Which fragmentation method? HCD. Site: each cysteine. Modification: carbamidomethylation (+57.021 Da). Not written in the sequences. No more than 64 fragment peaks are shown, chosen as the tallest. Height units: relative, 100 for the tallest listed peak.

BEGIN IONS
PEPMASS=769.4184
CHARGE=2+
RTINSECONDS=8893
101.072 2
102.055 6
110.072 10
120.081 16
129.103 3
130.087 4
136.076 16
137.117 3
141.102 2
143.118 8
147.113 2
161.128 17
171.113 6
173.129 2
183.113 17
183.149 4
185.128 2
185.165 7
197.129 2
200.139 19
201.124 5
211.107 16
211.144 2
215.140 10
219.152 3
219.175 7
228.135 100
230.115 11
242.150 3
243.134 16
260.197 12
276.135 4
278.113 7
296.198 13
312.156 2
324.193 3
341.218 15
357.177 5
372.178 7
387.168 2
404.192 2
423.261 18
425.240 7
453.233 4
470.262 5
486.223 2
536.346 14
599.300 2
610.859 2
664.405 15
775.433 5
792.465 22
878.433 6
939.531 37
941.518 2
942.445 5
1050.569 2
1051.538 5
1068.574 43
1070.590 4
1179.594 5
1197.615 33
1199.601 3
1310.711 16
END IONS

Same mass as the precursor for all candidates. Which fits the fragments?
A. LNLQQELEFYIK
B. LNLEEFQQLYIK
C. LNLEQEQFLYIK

LNLEEFQQLYIK, choice B. Matches among the b and y ions: 8 for A, 14 for B and 11 for C.

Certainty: 99%
Peak annotations:
- Q immonium, 101.072
- E immonium, 102.055
- F immonium, 120.081
- y1-H2O, 129.103
- y1-NH3, 130.087
- Y immonium, 136.076
- y1, 147.113
- a2, 200.139
- b2-NH3, 211.107
- int LE-CO, 215.140
- b2, 228.135
- int QL, 242.150
- int LE, 243.134
- y2, 260.197
- int FQ, 276.135
- b3-NH3, 324.193
- b3, 341.218
- int NLE, 357.177
- int LEE, 372.178
- int FQQ, 404.192
- y3, 423.261
- b4-NH3, 453.233
- b4, 470.262
- int NLEE, 486.223
- y4, 536.346
- b5, 599.300
- y5, 664.405
- y6-NH3, 775.433
- y6, 792.465
- y7, 939.531
- y8-H2O, 1050.569
- y8-NH3, 1051.538
- y8, 1068.574
- y9, 1197.615
- y10, 1310.711